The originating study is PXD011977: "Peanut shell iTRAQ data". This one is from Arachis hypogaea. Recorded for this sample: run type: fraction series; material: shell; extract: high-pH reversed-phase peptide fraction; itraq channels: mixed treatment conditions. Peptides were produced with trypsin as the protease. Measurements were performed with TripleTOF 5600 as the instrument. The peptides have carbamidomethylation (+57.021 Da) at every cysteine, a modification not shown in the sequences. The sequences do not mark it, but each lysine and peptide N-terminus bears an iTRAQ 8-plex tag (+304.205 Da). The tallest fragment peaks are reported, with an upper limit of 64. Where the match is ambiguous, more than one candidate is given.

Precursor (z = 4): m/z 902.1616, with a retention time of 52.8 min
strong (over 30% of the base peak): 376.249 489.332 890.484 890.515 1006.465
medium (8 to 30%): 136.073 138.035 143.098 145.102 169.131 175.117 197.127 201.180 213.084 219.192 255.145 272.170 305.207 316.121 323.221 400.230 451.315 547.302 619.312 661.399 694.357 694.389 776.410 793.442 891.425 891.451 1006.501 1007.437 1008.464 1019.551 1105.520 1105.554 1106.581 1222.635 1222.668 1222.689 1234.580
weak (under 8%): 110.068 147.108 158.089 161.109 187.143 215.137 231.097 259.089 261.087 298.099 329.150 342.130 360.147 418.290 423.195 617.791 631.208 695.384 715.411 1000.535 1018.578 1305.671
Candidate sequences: {"AIGDDDDVEASSATLMETEEGFQPVFFQPR": "99%"}
PTMs: only the fixed ones | Theoretical neutral mass: 3604.6822 Da | Intensity explained: 50% | Bonds covered: 15 of 29 | Organism: Arachis hypogaea | Residues whose order the peaks leave open: G3-D5, A10-E20, G21-Q23
Fragment annotation: 175.117 -> y1, 187.143 -> TL-CO internal, 197.127 -> PV internal, 215.137 -> TL internal, 231.097 -> ET internal, 255.145 -> y2-NH3, 272.170 -> y2, 376.249 -> b1, 400.230 -> y3, 489.332 -> b2, 547.302 -> y4, 694.357 -> y5, 776.410 -> b5, 793.442 -> y6, 890.484 -> y7, 891.425 -> b6, 1006.465 -> b7, 1105.520 -> b8, 1222.635 -> y10, 1234.580 -> b9